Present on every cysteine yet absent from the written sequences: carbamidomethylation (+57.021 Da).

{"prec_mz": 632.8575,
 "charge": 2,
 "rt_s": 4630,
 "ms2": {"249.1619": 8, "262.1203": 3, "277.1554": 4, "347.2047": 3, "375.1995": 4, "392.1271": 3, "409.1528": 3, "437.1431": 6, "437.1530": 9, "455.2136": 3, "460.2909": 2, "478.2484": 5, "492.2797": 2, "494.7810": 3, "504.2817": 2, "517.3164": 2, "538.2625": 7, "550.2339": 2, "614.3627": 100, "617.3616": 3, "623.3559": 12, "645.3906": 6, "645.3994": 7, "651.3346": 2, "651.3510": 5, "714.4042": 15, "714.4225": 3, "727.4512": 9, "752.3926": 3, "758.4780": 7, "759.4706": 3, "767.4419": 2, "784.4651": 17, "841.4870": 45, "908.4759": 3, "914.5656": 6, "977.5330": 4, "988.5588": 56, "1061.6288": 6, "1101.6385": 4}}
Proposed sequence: YIFGGIPLTQR
Posterior probability: 99%
Monoisotopic mass: 1263.6976 Da | Precursor error: +2.3 ppm | Share of listed intensity explained: 71% | Cleavages seen: 7 of 10 | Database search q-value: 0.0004 | From protein: Uncharacterized protein (A0A6M4B9T0) | Neutral mass: 1263.700 Da | Specificity: one end was not made by the enzyme | Stretches of unproven order: L8-R11
Ions assigned: y4 at 517.3164, y5 at 614.3627, y6 at 727.4512, y7 at 784.4651, y8 at 841.4870, y9 at 988.5588, y9^2 at 494.7810, y10 at 1101.6385, b2 at 277.1554, b5 at 538.2625, b6 at 651.3510, y7-NH3 at 767.4419, a2 at 249.1619, a6 at 623.3559, int. FGG at 262.1203

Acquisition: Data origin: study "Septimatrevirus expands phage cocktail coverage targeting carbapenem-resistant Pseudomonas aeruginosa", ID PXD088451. Septimatrevirus and Pbunavirus phages were isolated and characterized for host range against carbapenem-resistant Pseudomonas aeruginosa, cytotoxicity and cocktail stability. Proteomics was used to characterize a purified phage preparation (virion proteins); a single run is deposited. Proteins were proteolysed with trypsin. Measurements were performed with timsTOF HT as the instrument.